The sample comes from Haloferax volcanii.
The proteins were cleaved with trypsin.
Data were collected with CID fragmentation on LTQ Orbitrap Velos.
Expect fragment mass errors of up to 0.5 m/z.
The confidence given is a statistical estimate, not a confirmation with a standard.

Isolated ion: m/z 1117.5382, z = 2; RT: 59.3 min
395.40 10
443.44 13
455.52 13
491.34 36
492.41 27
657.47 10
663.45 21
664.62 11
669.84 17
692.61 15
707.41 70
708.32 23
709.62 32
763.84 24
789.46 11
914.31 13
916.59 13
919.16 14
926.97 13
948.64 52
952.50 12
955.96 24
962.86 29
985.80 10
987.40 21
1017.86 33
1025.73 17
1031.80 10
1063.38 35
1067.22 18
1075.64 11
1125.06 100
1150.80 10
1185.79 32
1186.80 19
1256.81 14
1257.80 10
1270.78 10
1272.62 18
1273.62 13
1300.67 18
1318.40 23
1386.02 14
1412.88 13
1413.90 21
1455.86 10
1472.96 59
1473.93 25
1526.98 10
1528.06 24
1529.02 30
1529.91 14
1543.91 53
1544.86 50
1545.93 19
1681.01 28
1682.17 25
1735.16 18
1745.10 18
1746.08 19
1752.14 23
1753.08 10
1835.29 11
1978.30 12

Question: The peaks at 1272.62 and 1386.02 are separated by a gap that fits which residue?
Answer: The peaks are 113.40 apart, matching leucine or isoleucine (L/I) with residue mass 113.08.

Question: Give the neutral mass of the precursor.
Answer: By the relation M = (m/z − 1.00728) × 2, M is 2233.062 Da.

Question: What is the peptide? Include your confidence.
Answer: LAAQVAHASLSAYEDTDSQTR
Certainty: secure

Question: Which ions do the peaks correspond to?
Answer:
a5	455.52
y4	491.34
y6	707.41
y6 13C	708.32
b10	962.86
y19^2+	1025.73
b11-H2O	1031.80
y10	1185.79
y10 13C	1186.80
y11	1272.62
y11 13C	1273.62
y12	1386.02
b14	1412.88
y13-NH3	1455.86
y13	1472.96
y13 13C	1473.93
y14-NH3	1526.98
b15	1528.06
y14	1543.91
y14 13C	1544.86
y15	1681.01
y15 13C	1682.17
y16	1752.14
y16 13C	1753.08

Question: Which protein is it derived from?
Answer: Peptidyl-tRNA hydrolase (pth, A0A8T5CFV9), residues 18 to 38.

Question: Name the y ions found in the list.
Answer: y4, y6, y10, y11, y12, y13, y14, y15, y16 and y19.

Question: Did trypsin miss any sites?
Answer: None.

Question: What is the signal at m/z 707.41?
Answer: The peak at m/z 707.41 is the ion y6, which here means the last 6 residues (TDSQTR), charge 1+.